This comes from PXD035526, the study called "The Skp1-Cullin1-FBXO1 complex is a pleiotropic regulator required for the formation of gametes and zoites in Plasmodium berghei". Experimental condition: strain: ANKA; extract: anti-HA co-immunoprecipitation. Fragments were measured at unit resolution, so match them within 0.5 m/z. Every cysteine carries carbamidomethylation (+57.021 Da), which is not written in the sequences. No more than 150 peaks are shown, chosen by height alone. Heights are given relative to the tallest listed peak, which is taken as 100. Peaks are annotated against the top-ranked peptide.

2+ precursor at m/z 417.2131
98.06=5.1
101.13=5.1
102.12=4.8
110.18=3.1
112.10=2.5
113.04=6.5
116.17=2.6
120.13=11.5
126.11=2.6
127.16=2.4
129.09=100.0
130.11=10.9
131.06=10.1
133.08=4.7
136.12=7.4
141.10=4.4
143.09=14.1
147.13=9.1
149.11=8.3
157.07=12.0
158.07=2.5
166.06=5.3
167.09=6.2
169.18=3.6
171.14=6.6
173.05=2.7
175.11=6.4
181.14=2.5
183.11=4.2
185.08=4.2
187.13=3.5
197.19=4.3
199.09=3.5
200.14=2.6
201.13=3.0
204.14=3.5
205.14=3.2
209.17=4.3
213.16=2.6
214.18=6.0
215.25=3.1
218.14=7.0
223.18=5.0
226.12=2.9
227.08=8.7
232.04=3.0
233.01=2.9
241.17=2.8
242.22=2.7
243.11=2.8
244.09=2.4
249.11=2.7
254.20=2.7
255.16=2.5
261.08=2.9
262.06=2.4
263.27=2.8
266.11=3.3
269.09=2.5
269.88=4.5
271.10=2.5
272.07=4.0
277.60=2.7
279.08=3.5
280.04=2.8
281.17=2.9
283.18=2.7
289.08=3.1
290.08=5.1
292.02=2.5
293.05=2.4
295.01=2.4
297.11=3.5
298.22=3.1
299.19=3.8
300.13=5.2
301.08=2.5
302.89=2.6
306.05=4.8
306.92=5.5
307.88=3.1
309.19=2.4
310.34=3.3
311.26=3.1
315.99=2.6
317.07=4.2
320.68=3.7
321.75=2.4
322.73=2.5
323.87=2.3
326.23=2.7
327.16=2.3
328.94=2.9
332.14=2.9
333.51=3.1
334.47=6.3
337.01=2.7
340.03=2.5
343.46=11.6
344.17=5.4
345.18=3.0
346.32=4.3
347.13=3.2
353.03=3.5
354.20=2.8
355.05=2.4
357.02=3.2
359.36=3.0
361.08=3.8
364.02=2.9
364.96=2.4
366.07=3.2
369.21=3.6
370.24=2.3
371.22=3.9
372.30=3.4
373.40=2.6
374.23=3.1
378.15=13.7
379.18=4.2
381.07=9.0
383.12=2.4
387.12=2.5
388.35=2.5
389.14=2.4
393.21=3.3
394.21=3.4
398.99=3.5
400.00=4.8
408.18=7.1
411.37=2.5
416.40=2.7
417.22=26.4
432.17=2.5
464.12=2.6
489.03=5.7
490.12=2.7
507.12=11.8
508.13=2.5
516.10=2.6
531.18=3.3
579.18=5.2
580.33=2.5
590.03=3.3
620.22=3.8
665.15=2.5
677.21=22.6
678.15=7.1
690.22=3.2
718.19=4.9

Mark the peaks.
a2 = 129.09, y1 = 147.13, b2 = 157.07, y2 = 218.14, y3 = 378.15, y3 isotope = 379.18, y4 = 507.12, y4 isotope = 508.13, y6 = 677.21, y6 isotope = 678.15

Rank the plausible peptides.
1. GVGLECAK (very high, 99%)

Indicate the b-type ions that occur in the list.
b2.